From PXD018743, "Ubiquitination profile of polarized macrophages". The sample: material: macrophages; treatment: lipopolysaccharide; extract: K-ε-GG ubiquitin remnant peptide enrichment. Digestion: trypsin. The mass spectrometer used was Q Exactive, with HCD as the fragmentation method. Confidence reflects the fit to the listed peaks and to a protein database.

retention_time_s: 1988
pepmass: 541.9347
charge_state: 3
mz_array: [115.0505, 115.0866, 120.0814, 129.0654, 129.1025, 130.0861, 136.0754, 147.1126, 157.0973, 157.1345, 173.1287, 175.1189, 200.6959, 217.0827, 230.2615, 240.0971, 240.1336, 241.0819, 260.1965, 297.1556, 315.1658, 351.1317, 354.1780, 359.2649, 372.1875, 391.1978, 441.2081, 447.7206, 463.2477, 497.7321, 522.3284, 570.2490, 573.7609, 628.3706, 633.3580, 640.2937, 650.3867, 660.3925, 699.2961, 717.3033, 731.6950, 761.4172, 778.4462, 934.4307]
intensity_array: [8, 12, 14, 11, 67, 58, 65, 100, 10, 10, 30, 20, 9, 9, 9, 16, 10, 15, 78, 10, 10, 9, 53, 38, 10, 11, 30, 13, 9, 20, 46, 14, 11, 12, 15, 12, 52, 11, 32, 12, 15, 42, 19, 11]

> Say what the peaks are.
[(147.1126, "y1 +K"), (260.1965, "y2 +I"), (359.2649, "y3 +V"), (522.3284, "y4 +Y"), (650.3867, "y5 +Q"), (778.4462, "y6 +Q"), (372.1875, "b2 +EK[+114.0429]"), (717.3033, "b5 +SEE"), (129.1025, "y1-H2O"), (130.0861, "y1-NH3"), (633.3580, "y5-NH3"), (761.4172, "y6-NH3"), (354.1780, "b2-H2O"), (441.2081, "b3-H2O"), (570.2490, "b4-H2O"), (699.2961, "b5-H2O"), (217.0827, "int. SE"), (391.1978, "int. QYV"), (136.0754, "immonium Y")]

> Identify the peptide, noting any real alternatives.
EK[+114.0429]SEEEQQYVIK
Confidence: high

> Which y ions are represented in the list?
y1, y2, y3, y4, y5 and y6.

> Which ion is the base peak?
The peak at m/z 147.1126 is the ion y1, which here means the last residue (K), charge 1+.